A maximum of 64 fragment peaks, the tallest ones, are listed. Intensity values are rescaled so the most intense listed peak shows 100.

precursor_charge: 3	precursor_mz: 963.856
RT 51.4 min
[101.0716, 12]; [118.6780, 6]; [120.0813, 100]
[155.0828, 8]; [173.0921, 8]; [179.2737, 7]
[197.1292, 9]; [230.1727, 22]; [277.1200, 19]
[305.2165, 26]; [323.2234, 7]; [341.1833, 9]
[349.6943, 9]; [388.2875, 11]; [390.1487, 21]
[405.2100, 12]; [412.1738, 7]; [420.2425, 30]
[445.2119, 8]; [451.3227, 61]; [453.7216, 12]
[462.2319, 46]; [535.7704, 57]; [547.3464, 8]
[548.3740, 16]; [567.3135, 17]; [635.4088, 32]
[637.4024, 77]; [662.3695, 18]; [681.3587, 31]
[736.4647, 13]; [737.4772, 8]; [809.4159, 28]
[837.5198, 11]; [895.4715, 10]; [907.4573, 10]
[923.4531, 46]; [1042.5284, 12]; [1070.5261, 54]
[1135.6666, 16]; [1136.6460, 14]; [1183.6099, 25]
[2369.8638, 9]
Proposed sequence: [TMTpro]-DFNQNFILTAQASPSNTVWK[TMTpro] (99%)
PTMs: a TMTpro tag on the N-terminus and a TMTpro tag on K20; Chemical formula: C119[13C]14H203N29[15N]4O38; Monoisotopic mass: 2888.5318 Da; Intensity explained: 58%; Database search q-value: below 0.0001; Protein match: NTF2-related export protein 1 (Nxt1, Q9QZV9); Neutral mass: 2888.546 Da
Fragment ions:
* 101.0716 = immonium Q
* 120.0813 = immonium F
* 155.0828 = int. TA-H2O
* 173.0921 = int. TA
* 305.2165 = whole tag
* 420.2425 = b1
* 451.3227 = y1
* 567.3135 = b2
* 637.4024 = y2
* 681.3587 = b3
* 736.4647 = y3
* 809.4159 = b4
* 837.5198 = y4
* 923.4531 = b5
* 1042.5284 = a6
* 1070.5261 = b6
* 1183.6099 = b7

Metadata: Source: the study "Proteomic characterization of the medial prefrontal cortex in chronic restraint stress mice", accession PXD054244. Sampled organism(s): Mus musculus. The sample: material: medial prefrontal cortex. Digestion enzyme: trypsin. Data were collected on Orbitrap Fusion Lumos.